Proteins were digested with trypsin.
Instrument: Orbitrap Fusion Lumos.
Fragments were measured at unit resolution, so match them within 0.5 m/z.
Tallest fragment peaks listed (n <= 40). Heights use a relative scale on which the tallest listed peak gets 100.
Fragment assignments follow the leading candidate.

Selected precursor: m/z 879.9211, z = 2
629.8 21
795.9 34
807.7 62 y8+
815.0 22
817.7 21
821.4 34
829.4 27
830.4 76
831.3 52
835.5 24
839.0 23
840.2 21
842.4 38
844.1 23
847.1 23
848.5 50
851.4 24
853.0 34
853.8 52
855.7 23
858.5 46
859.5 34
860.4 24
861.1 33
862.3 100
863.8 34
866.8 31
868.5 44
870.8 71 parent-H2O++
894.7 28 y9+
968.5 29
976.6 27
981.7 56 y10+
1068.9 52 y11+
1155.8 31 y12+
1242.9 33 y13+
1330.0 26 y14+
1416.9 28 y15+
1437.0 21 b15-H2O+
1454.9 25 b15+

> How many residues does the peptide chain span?
Peptide length = 18 residues.

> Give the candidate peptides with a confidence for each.
LTQSSSSSSSSSNTIASK (prob. 0.99)

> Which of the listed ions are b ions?
b15.

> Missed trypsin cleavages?
No, none.